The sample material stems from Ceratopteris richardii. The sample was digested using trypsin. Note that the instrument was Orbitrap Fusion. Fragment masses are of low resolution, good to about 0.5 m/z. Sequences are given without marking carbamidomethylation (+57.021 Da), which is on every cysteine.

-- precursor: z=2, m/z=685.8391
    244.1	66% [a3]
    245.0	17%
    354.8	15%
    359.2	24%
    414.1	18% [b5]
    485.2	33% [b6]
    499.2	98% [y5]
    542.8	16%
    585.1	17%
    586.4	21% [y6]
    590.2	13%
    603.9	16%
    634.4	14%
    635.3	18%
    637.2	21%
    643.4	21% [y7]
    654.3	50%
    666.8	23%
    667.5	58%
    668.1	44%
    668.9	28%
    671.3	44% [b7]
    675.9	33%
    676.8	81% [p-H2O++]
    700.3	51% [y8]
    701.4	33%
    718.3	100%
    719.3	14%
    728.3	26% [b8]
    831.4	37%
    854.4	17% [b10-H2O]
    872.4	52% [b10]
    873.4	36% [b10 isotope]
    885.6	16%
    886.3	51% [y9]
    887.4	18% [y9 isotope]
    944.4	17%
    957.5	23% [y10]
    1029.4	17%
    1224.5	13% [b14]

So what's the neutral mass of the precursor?
Using (m/z − 1.00728) × 2, the mass is 1369.664 Da.

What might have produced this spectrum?
AAEAAAWGGSPPSAK
Confidence: near certain, 99%